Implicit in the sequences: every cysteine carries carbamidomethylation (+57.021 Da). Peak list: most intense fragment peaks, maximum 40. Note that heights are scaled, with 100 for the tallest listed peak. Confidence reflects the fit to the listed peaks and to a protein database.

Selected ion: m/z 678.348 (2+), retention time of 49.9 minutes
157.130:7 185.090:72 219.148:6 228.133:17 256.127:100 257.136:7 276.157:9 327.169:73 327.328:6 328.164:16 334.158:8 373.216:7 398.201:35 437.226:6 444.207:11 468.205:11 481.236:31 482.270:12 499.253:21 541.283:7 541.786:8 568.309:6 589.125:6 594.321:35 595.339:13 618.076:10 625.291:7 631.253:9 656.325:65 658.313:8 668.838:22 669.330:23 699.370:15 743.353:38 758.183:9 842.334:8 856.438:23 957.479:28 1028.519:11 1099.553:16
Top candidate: [+43.0058]-AAAAATLSPPDAEK (75%)
Neutral mass: 1354.681 Da
Fragment assignments:
y2 276.16
b4 328.16
y4-H2O 444.21
y11-H2O^2 541.28
y11-H2O^2 iso1 541.79
y6 656.33
p-H2O^2 669.33
y7 743.35
y8 856.44
y9 957.48
y10 1028.52
y11 1099.55

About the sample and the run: Source species: Morus alba. The sample: material: suspension culture cells; extract: total protein, phenol extraction, tryptic digest. The digest was prepared with trypsin. The peptide ions were fragmented by CID; the mass spectrometer was 6550 iFunnel Q-TOF LC/MS.